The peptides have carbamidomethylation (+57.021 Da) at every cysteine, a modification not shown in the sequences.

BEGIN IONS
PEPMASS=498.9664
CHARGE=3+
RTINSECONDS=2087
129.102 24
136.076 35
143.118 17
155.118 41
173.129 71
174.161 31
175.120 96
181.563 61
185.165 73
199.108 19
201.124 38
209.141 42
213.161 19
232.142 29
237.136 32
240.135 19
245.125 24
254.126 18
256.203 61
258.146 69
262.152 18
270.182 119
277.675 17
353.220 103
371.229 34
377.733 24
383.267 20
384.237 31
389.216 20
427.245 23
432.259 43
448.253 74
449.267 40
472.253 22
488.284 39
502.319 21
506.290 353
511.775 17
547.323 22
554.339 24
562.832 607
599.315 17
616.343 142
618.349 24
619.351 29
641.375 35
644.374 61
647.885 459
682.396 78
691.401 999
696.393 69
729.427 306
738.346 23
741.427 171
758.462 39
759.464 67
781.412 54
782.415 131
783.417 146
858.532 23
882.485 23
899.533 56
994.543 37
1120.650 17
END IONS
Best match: LSK(+42.01)INRPPVSVSR [99%]
Calculated monoisotopic mass: 1493.8678 Da | Error: +6.4 ppm | Share of listed intensity explained: 64% | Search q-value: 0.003 | Protein's organism: Saccharomyces cerevisiae | Specificity: one end was not made by the enzyme | Stretches of unproven order: S10-V11
Explained peaks:
ion	m/z
Imm-K(ac)	143.118
a2	173.129
y1	175.120
b2	201.124
int SK(+42.01)-H2O	240.135
y2-NH3	245.125
int SK(+42.01)	258.146
y2	262.152
b3-H2O	353.220
b3	371.229
b6^2	377.733
int INR	384.237
y11^3	432.259
y4	448.253
y8^2	449.267
y9^2	506.290
y5	547.323
int K(+42.01)INR	554.339
y10^2	562.832
y6	644.374
y11^2	647.885
y12-H2O^2	682.396
y12^2	691.401
y7	741.427
y9-NH3	994.543

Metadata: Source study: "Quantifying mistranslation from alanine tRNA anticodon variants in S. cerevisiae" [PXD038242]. The biological source of the sample is Saccharomyces cerevisiae. The sample: material: cells; medium: medium lacking leucine and uracil. For digestion, trypsin was used. Run on Orbitrap Eclipse, fragmented with HCD.